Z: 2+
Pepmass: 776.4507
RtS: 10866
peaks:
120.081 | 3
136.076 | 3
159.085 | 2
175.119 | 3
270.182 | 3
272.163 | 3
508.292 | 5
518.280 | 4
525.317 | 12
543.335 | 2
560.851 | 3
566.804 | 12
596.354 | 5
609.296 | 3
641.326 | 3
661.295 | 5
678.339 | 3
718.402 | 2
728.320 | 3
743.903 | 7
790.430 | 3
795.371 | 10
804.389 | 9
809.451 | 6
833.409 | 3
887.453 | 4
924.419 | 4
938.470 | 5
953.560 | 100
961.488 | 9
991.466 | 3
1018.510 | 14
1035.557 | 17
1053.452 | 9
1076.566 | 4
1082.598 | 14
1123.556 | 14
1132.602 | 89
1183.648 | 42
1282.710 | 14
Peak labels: 175.119: y1 +R, 525.317: y5, 596.354: y6 +A, 953.560: y9 +PFL, 1082.598: y10 +E, 1183.648: y11 +T, 1282.710: y12 +V, 270.182: b3 +GVI, 508.292: y5-NH3, 120.081: imm F
Proposed peptide: GVIVTEPFLAPPGVR, very strong, 99%
Calculated mass: 1550.8821 Da; Error: +3.1 ppm; Neutral mass: 1550.887 Da; Residues whose order the peaks leave open: G1-I3, P7-L9, P11-V14

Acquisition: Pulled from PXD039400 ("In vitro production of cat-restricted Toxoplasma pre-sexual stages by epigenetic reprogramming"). Species listed for the study: Homo sapiens and Toxoplasma gondii RH. Conditions of this sample: strain: RH AP2XII-1 mAID / AP2XI-2 mAID; material: infected human foreskin fibroblast cells; genotype: AP2XII-1 and AP2XI-2 conditional double knockdown (auxin-inducible degron); treatment: indole-3-acetic acid (AP2 depletion); time: 48 h; medium: DMEM with 10% fetal bovine serum. Proteolysis: trypsin. Analysis was carried out on Q Exactive HF.